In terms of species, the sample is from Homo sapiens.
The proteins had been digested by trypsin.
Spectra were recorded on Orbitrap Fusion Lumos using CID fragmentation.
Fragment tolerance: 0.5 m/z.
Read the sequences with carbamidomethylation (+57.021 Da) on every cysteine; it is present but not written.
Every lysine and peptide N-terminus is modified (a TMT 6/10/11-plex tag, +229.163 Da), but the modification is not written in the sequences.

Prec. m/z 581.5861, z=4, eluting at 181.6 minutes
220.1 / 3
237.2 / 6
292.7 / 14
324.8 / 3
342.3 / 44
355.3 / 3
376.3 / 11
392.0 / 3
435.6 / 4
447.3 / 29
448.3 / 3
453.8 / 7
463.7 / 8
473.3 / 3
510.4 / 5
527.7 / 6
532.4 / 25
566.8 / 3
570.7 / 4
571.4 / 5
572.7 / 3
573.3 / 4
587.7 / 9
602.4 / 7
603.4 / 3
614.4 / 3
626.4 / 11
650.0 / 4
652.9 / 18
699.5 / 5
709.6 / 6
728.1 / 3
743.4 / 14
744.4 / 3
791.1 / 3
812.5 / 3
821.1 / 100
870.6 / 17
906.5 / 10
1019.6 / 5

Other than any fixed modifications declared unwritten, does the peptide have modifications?
None to report.

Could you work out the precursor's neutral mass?
2322.315 Da = 4 × (m/z − 1.00728).

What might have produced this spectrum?
VSVVEYLLQHGADVHAK, probability 99%

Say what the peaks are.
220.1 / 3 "?"
237.2 / 6 "?"
292.7 / 14 "y3^2+"
324.8 / 3 "?"
342.3 / 44 "y4^2+"
355.3 / 3 "?"
376.3 / 11 "y1"
392.0 / 3 "?"
435.6 / 4 "?"
447.3 / 29 "y2"
448.3 / 3 "y2 isotope"
453.8 / 7 "?"
463.7 / 8 "y7^2+"
473.3 / 3 "?"
510.4 / 5 "?"
527.7 / 6 "?"
532.4 / 25 "y8^2+"
566.8 / 3 "b8^2+"
570.7 / 4 "?"
571.4 / 5 "?"
572.7 / 3 "?"
573.3 / 4 "?"
587.7 / 9 "y9-NH3^2+ or y9-H2O^2+"
602.4 / 7 "?"
603.4 / 3 "?"
614.4 / 3 "b4"
626.4 / 11 "b15^3+"
650.0 / 4 "?"
652.9 / 18 "y10^2+"
699.5 / 5 "b10^2+"
709.6 / 6 "y11^2+"
728.1 / 3 "b11^2+"
743.4 / 14 "b5"
744.4 / 3 "b5 isotope"
791.1 / 3 "y12^2+"
812.5 / 3 "?"
821.1 / 100 "b13^2+"
870.6 / 17 "b14^2+"
906.5 / 10 "b6"
1019.6 / 5 "b7"

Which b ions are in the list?
b4, b5, b6, b7, b8, b10, b11, b13, b14 and b15.

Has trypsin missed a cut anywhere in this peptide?
The peptide contains none.

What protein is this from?
Poly [ADP-ribose] polymerase tankyrase-2 (TNKS2, Q9H2K2), residues 539 to 555.

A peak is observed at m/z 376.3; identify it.
The peak at m/z 376.3 is assigned to y1, which represents the last residue (K), charge 1+.